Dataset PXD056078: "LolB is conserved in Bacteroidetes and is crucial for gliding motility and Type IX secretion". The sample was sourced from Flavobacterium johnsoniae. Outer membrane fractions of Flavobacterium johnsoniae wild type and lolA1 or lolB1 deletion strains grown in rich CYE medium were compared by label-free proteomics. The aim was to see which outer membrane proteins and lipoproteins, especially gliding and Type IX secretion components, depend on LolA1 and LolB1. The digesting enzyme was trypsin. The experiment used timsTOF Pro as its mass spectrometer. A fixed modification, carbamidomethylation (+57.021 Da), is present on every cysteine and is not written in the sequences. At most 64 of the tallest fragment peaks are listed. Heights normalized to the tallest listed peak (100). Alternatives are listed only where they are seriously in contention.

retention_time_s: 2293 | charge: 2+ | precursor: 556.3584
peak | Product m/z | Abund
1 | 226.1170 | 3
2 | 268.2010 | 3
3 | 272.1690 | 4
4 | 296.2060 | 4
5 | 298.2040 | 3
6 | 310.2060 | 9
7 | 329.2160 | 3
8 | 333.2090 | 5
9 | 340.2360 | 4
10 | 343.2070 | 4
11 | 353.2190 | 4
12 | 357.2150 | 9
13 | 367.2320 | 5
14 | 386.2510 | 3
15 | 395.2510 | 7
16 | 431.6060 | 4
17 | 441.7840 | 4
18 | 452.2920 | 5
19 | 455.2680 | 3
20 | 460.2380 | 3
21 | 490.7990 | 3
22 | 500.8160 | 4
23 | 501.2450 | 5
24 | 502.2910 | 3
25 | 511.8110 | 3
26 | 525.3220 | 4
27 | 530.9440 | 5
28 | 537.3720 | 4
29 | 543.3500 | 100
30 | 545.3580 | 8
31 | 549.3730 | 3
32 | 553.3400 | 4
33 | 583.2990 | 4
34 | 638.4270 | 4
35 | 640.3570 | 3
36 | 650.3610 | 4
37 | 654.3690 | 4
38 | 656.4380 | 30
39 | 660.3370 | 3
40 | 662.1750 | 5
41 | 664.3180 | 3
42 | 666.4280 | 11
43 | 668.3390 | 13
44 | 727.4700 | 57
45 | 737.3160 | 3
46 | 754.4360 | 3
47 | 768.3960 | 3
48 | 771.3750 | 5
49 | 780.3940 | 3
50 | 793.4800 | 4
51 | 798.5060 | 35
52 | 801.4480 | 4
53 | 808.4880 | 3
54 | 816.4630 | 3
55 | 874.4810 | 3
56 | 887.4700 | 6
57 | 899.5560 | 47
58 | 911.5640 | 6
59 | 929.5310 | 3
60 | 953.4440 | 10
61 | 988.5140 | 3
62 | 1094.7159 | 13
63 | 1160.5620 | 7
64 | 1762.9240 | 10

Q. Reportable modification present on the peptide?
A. None to report.

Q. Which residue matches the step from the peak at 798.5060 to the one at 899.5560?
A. Measured gap 101.0500 versus residue mass 101.0477: a match to threonine (T).

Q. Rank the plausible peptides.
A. LVTAAIPIVSK (0.99)

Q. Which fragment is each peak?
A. y3 (333.2090), int AAIP (353.2190), int TAAI (357.2150), b4-H2O (367.2320), y5 (543.3500), y6-H2O (638.4270), y6 (656.4380), b7 (666.4280), y7 (727.4700), y8 (798.5060), y9 (899.5560)

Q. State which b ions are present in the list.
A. b7.

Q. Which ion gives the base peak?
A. For m/z 543.3500, the assignment is y5: the last 5 residues (PIVSK), charge 1+.